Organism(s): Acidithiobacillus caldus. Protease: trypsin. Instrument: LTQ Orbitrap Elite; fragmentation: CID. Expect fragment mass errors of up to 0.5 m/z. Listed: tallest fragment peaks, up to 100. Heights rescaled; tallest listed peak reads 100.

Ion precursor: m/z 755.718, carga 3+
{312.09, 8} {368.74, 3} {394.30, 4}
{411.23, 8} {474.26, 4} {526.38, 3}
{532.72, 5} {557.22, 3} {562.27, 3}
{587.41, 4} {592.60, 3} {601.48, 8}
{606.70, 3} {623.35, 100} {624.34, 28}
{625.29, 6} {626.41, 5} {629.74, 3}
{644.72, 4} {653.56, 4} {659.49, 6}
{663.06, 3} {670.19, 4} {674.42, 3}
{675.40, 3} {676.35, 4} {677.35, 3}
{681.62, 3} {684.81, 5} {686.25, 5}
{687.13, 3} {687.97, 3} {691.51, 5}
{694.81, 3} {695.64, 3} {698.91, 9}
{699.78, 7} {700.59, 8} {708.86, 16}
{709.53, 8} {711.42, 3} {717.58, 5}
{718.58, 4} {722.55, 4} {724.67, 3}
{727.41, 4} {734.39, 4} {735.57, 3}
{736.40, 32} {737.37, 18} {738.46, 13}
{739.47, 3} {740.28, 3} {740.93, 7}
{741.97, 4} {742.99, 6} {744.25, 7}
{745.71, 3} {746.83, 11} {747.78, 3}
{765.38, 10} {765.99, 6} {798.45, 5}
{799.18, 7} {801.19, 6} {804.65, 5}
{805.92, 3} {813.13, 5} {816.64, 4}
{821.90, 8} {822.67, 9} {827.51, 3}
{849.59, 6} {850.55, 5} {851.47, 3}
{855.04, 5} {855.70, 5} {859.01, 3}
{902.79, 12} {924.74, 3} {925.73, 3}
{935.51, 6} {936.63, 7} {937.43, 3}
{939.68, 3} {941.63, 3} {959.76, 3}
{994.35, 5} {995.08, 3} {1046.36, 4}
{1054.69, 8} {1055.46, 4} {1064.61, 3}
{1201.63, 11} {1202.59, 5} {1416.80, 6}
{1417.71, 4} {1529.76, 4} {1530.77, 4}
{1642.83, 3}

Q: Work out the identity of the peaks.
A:
- y2, 312.09
- y3, 411.23
- y5, 623.35
- y6, 736.40
- y7, 849.59
- y9, 1064.61
- y12^2, 740.93
- y13^2, 798.45
- y14^2, 855.04
- y15^2, 936.63
- b4, 557.22
- b5, 670.19
- b9, 1201.63
- b9^2, 601.48
- b11^2, 708.86
- b12, 1529.76
- b12^2, 765.38
- b13, 1642.83
- b13^2, 821.90
- y5 isotope, 624.34
- y6 isotope, 737.37
- b9 isotope, 1202.59
- b12 isotope, 1530.77

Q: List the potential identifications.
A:
1. DYDYLDRLFSQIIPDVHR, 99%

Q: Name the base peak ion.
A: Identity of m/z 623.35: y5 - the last 5 residues (PDVHR), charge 1+.

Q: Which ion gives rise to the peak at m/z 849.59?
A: The identity of the m/z 849.59 peak is y7: the last 7 residues (IIPDVHR), charge 1+.

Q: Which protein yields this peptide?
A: Pyridine nucleotide-disulfide oxidoreductase (BAE30_14305, A0A1E7YSF5), residues 130 to 147.